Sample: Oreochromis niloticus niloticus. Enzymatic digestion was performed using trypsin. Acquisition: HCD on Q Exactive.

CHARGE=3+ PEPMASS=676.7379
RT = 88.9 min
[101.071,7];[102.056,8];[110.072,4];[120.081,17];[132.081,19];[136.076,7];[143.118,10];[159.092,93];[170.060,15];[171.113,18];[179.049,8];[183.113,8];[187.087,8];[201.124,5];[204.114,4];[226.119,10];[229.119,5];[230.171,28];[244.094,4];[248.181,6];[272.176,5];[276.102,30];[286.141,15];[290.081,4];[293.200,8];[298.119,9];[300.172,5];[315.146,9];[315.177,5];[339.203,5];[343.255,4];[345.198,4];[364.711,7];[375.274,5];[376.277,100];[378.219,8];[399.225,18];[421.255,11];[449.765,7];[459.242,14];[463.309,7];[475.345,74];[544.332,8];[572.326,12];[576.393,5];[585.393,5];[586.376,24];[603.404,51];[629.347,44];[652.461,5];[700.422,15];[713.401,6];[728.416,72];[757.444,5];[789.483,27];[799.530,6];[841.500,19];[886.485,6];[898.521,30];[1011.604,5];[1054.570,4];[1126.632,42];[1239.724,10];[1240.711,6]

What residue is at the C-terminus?
Lysine (K)

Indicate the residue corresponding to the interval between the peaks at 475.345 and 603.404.
Here the gap is 128.059, a match for glutamine (Q) with its residue mass of 128.059.

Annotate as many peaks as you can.
y1 = 376.28; imm W = 159.09; y2 = 475.35; b5 = 728.42; y3 = 603.40; b4 = 629.35; b9 = 1126.63; b7 = 898.52; tag ion = 230.17; y4 = 789.48; y3-NH3 = 586.38; b6 = 841.50; internal LGLD = 399.23; internal IG = 171.11; a5 = 700.42; internal GLD = 286.14; b2 = 459.24; b3 = 572.33; b10 = 1239.72; internal IG-CO = 143.12; internal WQ = 315.15; a3 = 544.33; imm Q = 101.07; b8 = 1011.60; internal LD = 229.12; y3-H2O = 585.39; internal LD-CO = 201.12; internal LW-CO = 272.18; internal LW = 300.17; b1 = 345.20

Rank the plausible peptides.
(tmt)-DNIGVLGLDLWQVK(tmt) (0.99)

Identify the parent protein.
Calreticulin (calr3b, A0A669EL89), residues 319 to 332; the same sequence is also encoded elsewhere (other genes: 1).

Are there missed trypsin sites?
It has none.

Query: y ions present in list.
y1, y2, y3 and y4.